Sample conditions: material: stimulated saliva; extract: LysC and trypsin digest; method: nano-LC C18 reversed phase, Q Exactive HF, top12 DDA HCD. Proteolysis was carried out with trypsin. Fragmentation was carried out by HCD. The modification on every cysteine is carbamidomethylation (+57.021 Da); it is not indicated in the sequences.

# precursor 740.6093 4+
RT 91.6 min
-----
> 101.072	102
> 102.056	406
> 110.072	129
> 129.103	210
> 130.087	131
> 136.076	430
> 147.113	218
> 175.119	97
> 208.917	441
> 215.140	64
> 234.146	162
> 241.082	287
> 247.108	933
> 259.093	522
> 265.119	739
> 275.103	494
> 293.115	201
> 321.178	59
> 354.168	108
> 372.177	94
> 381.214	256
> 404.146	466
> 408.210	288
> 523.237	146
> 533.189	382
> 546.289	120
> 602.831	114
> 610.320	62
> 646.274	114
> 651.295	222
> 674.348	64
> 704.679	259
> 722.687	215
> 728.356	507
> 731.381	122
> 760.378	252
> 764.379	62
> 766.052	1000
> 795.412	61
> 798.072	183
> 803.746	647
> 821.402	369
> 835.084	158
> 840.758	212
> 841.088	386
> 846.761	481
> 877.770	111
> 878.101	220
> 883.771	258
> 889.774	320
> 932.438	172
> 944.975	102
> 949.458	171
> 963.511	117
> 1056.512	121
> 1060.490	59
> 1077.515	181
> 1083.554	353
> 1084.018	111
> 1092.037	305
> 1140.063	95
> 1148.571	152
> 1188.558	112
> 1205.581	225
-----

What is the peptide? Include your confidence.
EYEELLASVRANNHQQQQGLQDSSSK - 99%

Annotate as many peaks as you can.
101.072 -> imm(Q), 102.056 -> a1+, 110.072 -> imm(H), 129.103 -> y1-H2O+, 130.087 -> y1-NH3+, 136.076 -> imm(Y), 147.113 -> y1+, 234.146 -> y2+, 241.082 -> internal EE-H2O, 259.093 -> internal EE, 265.119 -> a2+, 275.103 -> b2-H2O+, 293.115 -> b2+, 321.178 -> y3+, 354.168 -> internal EEL-H2O, 372.177 -> internal EEL, 404.146 -> b3-H2O+, 408.210 -> y4+, 523.237 -> y5+, 533.189 -> b4-H2O+, 646.274 -> b5-H2O+, 651.295 -> y6+, 704.679 -> y19+++, 728.356 -> y20+++, 764.379 -> y7+, 766.052 -> y21+++, 803.746 -> y22+++, 821.402 -> y8+, 846.761 -> y23+++, 889.774 -> y24+++, 932.438 -> y9-NH3+, 949.458 -> y9+, 1056.512 -> y19++, 1060.490 -> y10-NH3+, 1077.515 -> y10+, 1092.037 -> y20++, 1140.063 -> y21-NH3++, 1148.571 -> y21++, 1188.558 -> y11-NH3+, 1205.581 -> y11+